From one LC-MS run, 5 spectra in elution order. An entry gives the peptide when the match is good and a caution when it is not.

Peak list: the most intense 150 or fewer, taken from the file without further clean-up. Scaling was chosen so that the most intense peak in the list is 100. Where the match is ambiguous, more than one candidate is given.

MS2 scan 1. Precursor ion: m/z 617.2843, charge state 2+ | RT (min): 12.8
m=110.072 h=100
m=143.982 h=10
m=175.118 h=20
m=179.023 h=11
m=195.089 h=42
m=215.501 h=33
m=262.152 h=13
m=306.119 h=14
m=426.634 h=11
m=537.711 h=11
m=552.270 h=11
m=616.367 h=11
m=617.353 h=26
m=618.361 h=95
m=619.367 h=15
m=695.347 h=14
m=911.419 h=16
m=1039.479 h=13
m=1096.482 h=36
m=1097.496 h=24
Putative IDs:
#1 HGQTDYNVGSR [firm, 99%]
Mods: none
Elemental formula: C50H76N18O19
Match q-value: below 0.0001
From protein: Glucosyl-3-phosphoglycerate phosphatase (gpgP, P9WIC7)
Peak labels: 175.118 y1; 262.152 y2; 695.347 y6; 911.419 y8; 1039.479 y9; 1096.482 y10; 195.089 b2; 306.119 b3-NH3; 110.072 imm(H)

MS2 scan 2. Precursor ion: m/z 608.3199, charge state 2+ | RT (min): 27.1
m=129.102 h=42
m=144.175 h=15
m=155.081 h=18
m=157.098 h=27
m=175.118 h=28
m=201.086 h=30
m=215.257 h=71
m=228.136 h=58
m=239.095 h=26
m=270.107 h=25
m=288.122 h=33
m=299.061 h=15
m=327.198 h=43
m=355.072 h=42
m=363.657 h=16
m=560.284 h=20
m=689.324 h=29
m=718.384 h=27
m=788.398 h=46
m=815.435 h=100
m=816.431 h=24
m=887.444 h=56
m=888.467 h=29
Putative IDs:
#1 AESLPGAGGSLTR [good, 90%]
Mods: none
Elemental formula: C50H86N16O19
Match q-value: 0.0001
From protein: PPE family immunomodulator PPE68 (PPE68, P9WHW9)
Peak labels: 175.118 y1; 718.384 y8; 815.435 y9; 201.086 b2; 288.122 b3; 270.107 b3-H2O; 816.431 y9 13C

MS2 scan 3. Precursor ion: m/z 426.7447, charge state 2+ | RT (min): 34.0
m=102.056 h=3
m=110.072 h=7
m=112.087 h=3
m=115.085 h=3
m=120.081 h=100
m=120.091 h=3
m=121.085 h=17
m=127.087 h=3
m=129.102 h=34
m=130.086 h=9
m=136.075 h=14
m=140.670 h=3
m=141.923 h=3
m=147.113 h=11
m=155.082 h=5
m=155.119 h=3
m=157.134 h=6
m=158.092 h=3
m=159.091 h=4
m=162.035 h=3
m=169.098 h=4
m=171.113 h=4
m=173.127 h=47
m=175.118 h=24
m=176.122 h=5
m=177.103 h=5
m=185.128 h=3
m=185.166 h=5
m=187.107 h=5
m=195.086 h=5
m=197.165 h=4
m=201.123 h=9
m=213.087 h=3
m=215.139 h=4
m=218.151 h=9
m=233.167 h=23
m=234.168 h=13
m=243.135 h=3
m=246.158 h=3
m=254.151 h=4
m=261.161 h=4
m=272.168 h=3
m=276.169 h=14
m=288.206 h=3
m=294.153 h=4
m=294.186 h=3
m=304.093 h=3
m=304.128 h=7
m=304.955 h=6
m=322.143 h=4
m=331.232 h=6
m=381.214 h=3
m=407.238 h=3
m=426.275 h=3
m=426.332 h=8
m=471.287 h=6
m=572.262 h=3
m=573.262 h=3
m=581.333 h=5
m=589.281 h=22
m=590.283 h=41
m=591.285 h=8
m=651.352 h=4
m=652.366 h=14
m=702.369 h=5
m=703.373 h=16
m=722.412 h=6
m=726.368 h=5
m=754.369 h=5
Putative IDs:
#1 SLASYLAK [firm, 99%]
Mods: none
Elemental formula: C39H65N9O12
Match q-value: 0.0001
From protein: Phenolphthiocerol/phthiocerol polyketide synthase subunit A (ppsA, P9WQE7)
Peak labels: 147.113 y1; 218.151 y2; 331.232 y3; 581.333 y5; 652.366 y6; 201.123 b2; 129.102 y1-H2O; 130.086 y1-NH3; 254.151 b3-H2O; 173.127 a2; 136.075 imm(Y)

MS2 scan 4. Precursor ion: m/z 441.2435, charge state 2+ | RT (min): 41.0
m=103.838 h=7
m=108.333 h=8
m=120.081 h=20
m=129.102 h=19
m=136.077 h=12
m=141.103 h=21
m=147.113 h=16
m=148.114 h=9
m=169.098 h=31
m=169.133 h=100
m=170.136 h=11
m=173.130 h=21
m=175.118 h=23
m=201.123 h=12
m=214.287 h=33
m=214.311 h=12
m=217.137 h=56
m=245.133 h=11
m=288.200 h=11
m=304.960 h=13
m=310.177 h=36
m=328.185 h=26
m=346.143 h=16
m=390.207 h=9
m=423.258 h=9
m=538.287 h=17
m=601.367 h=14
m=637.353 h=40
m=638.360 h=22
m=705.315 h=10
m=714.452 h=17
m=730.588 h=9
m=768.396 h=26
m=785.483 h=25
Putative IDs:
#1 LMVDLYK [firm, 99%]
Mods: none
Elemental formula: C41H68N8O11S
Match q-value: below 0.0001
Peak labels: 147.113 y1; 310.177 y2; 423.258 y3; 538.287 y4; 637.353 y5; 768.396 y6; 245.133 b2; 129.102 y1-H2O; 217.137 a2; 328.185 internal VDL; 346.143 internal MVD; 136.077 imm(Y); 638.360 y5 13C

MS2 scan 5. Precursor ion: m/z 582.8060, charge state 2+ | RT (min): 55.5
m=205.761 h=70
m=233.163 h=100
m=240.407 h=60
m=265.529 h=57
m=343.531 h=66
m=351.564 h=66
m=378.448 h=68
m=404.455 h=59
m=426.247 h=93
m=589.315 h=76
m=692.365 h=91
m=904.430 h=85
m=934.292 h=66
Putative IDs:
#1 LFDTVYPPGR [tentative, 60%]
Peak labels: 426.247 y4; 589.315 y5; 233.163 a2

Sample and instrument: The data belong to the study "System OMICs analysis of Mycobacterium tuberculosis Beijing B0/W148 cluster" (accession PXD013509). Organism(s): Mycobacterium tuberculosis. Cells grown statically in Middlebrook 7H9 with OADC, bead-beating lysis, SDS/DTT, 1D SDS-PAGE, in-gel trypsin digestion (fractionated or total load), C18 cleanup; nano-LC C18 with Q Exactive HF, data-dependent top-25 HCD. Experimental condition: material: cells; medium: Middlebrook 7H9 with OADC; extract: whole-cell lysate, in-gel trypsin digest. The peptides result from digestion with trypsin.